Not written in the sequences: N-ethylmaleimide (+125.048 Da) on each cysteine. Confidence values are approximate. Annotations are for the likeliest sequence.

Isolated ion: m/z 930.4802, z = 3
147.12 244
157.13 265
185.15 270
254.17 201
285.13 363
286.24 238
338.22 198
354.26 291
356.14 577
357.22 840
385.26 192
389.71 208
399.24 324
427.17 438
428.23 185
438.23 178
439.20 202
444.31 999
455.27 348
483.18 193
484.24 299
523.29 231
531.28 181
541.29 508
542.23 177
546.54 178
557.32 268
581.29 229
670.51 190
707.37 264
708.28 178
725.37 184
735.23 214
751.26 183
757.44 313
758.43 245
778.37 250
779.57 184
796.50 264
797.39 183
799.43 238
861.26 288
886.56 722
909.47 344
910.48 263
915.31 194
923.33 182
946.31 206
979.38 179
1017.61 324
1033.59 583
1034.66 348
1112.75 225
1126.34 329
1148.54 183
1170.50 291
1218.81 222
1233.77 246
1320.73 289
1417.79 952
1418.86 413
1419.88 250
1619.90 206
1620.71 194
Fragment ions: y1 at 147.12, y3 at 357.22, y4 at 444.31, y5 at 557.32, y6 at 670.51, y7 at 757.44, y8 at 886.56, y9 at 1033.59, y11 at 1233.77, y12 at 1320.73, y13 at 1417.79, y15 at 1619.90, b2 at 285.13, b3 at 356.14, b4 at 427.17, b5 at 484.24, b6 at 541.29, b8 at 725.37, b9 at 796.50, b10 at 909.47, b10++ at 455.27, b12 at 1170.50, b15++ at 735.23, b3-H2O at 338.22, b6-H2O at 523.29, b8-H2O at 707.37, b9-H2O at 778.37, b6 isotope at 542.23, y9 isotope at 1034.66, y13 isotope at 1418.86, y15 isotope at 1620.71
Proposed peptide: (ac)-LEAAGGPSALNFDSPSSLFESLISPIK
Confidence: 85%
Modifications: acetylation on the N-terminus; Elemental formula: C126H197N29O42; Explained intensity: 61%; Cleavages seen: 20 of 26; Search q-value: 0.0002; Protein: Ribosomal oxygenase 2 (RIOX2, Q8IUF8); Residues: 24-50; Measured neutral mass: 2788.419 Da

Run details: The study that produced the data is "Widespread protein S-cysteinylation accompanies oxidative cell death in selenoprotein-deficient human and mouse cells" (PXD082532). The study covers Homo sapiens and Mus musculus. Recorded for this sample: extract: in-gel tryptic digest. Digestion: trypsin. The spectra come from Orbitrap Fusion Lumos, and fragmentation was by HCD. Fragment tolerance: 0.5 m/z.